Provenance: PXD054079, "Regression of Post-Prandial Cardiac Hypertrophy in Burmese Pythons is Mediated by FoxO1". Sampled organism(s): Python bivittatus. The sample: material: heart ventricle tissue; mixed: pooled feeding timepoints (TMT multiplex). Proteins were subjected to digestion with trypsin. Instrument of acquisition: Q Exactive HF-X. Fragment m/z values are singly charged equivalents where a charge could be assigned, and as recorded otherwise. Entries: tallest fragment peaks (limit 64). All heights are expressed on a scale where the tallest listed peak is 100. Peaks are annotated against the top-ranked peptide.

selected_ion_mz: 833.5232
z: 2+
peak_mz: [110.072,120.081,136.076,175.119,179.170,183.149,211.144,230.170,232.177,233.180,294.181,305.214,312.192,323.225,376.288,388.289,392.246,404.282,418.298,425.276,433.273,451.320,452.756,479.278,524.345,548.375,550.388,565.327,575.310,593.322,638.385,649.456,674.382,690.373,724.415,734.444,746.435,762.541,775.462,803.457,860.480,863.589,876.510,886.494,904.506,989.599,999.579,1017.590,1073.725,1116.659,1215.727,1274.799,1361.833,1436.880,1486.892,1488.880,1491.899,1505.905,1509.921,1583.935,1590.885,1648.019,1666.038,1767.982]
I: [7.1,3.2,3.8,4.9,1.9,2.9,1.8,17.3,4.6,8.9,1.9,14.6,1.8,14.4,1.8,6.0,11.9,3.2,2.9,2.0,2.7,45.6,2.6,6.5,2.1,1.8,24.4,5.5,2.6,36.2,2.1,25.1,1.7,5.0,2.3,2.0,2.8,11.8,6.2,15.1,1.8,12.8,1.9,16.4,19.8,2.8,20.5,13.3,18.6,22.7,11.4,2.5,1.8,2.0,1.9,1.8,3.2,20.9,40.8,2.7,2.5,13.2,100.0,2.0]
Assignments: 1666.038 [prec]; 451.320 [y1]; 593.322 [b3]; 649.456 [y3]; 550.388 [y2]; 1116.659 [b8]; 999.579 [b7-H2O]; 904.506 [b6]; 1073.725 [y7]; 886.494 [b6-H2O]; 803.457 [b5]; 305.214 [tag ion]; 1017.590 [b7]; 863.589 [y5]; 392.246 [b1]; 762.541 [y4]; 1215.727 [b9]; 479.278 [b2]; 775.462 [a5]; 565.327 [a3]; 690.373 [b4]; 183.149 [internal PL-CO]; 989.599 [a7]; 575.310 [b3-H2O]; 1274.799 [y9]; 524.345 [internal PLTIV]; 425.276 [internal PLTI]; 876.510 [a6]; 294.181 [internal PLT-H2O]; 211.144 [internal PL]; 312.192 [internal PLT]
Call: [+304.2071]-SSNPLTIVVK[+304.2071], very strong, 99%
Precursor mass error: -0.2 ppm | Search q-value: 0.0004 | Protein's organism: Python bivittatus | Neutral mass: 1665.032 Da